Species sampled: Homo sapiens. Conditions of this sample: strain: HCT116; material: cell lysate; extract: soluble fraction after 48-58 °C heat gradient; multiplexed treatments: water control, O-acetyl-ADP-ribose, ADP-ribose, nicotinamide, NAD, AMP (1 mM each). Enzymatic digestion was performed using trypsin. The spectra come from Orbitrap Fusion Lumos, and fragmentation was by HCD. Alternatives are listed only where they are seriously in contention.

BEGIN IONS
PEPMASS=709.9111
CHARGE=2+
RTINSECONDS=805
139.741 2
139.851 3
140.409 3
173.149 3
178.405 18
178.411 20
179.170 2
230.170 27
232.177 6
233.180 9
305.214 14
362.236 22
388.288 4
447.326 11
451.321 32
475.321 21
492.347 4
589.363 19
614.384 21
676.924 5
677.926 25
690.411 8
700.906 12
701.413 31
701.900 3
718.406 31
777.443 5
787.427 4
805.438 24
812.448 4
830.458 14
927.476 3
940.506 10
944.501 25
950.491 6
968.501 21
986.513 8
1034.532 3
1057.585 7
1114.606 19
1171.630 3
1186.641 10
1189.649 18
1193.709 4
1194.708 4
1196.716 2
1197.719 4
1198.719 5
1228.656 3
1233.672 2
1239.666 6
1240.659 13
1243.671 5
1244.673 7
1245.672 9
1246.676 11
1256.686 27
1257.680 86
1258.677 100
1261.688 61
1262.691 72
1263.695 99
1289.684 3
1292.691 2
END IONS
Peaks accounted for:
y1 +K(+304.21) 451.321
y2 +Y 614.384
y3 +S 701.413
y4 +E 830.458
y5 +N 944.501
y6 +I 1057.585
b1 +(+304.21)-G 362.236
b2 +I 475.321
b3 +N 589.363
b4 +E 718.406
b5 +S 805.438
b6 +Y 968.501
y4-H2O 812.448
y5-NH3 927.476
b5-H2O 787.427
b6-H2O 950.491
a2 447.326
a4 690.411
a5 777.443
a6 940.506
prec-H2O²⁺ 700.906
whole tag 305.214
ID: (+304.21)-GINESYK(+304.21)
P(correct): 0.99
Theoretical neutral mass: 1417.8062 Da; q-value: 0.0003; From protein: Palmitoyl-protein thioesterase 1 (PPT1, P50897); Protein positions: 210-216; Organism: Homo sapiens; Precursor neutral mass: 1417.808 Da; Order not fixed by the main ion series: none